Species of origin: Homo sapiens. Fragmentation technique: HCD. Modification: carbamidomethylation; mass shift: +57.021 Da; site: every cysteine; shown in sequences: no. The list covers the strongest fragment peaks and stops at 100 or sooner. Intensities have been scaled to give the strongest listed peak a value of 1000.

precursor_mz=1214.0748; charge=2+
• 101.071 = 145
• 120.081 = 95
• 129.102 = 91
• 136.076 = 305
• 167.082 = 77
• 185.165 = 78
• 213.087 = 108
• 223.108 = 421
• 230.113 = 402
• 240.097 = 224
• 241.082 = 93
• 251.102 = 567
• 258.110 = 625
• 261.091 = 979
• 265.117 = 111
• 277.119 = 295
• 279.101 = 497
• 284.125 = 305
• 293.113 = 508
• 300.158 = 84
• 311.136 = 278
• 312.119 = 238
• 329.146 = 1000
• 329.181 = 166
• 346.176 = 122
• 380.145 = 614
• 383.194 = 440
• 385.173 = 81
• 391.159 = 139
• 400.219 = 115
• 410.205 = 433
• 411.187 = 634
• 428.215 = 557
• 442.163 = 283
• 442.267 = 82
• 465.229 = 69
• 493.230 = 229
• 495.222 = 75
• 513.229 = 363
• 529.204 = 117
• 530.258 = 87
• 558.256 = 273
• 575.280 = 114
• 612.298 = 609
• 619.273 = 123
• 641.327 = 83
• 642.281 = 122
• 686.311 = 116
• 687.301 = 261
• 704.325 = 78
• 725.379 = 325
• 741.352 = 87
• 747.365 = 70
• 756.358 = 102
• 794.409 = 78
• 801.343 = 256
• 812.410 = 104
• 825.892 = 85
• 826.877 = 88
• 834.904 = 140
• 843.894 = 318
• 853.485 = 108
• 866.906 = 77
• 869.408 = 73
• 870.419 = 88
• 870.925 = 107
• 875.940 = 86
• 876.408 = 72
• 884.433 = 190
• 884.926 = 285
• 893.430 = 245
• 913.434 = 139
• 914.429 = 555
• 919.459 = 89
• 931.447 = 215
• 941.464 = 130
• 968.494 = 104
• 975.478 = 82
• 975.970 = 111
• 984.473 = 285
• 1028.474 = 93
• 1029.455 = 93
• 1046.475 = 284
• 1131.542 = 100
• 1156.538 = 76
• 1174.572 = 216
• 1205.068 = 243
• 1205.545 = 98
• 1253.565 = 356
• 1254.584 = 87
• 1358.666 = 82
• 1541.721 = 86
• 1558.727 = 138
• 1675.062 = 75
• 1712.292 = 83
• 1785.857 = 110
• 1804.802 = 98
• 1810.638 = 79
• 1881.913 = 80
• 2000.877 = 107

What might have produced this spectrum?
QEAVFENLDKPGETQVISYEM
Assignment confidence: 99%

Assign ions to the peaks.
m/z 101.071: a1
m/z 120.081: immonium F
m/z 136.076: immonium Y
m/z 223.108: internal-SY-CO
m/z 230.113: a2
m/z 240.097: b2-H2O
m/z 241.082: b2-NH3
m/z 251.102: internal-SY
m/z 258.110: b2
m/z 261.091: y2-H2O
m/z 265.117: internal-YE-CO
m/z 277.119: internal-FE
m/z 279.101: y2
m/z 284.125: internal-PGE
m/z 293.113: internal-YE
m/z 311.136: b3-H2O
m/z 312.119: b3-NH3
m/z 329.146: b3
m/z 329.181: internal-TQV
m/z 380.145: internal-SYE
m/z 385.173: internal-PGET
m/z 391.159: internal-FEN
m/z 400.219: a4
m/z 410.205: b4-H2O
m/z 411.187: b4-NH3
m/z 428.215: b4
m/z 442.163: y3
m/z 442.267: internal-TQVI
m/z 493.230: internal-ISYE
m/z 513.229: internal-PGETQ
m/z 529.204: y4
m/z 558.256: b5-NH3
m/z 575.280: b5
m/z 612.298: internal-PGETQV
m/z 642.281: y5
m/z 686.311: b6-H2O
m/z 687.301: b6-NH3
m/z 704.325: b6
m/z 741.352: y6
m/z 801.343: b7-NH3
m/z 834.904: b15-H2O 2+
m/z 843.894: b15 2+
m/z 869.408: y7
m/z 884.433: b16-H2O 2+
m/z 884.926: b16-NH3 2+
m/z 893.430: b16 2+
m/z 913.434: b8-H2O
m/z 914.429: b8-NH3
m/z 931.447: b8
m/z 941.464: b17-NH3 2+
m/z 984.473: b18-H2O 2+
m/z 1028.474: b9-H2O
m/z 1029.455: b9-NH3
m/z 1046.475: b9
m/z 1156.538: y10
m/z 1174.572: b10
m/z 1205.068: prec-H2O 2+
m/z 1205.545: prec-NH3 2+
m/z 1253.565: y11
m/z 1254.584: b11-NH3
m/z 1541.721: b14-NH3
m/z 1558.727: b14
m/z 1785.857: b16
m/z 1881.913: b17-NH3

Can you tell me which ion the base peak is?
Identity of m/z 329.146: b3 - the first 3 residues (QEA), charge 1+.

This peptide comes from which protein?
Sulfide:quinone oxidoreductase, mitochondrial (SQOR, Q9Y6N5), residues 271 to 291.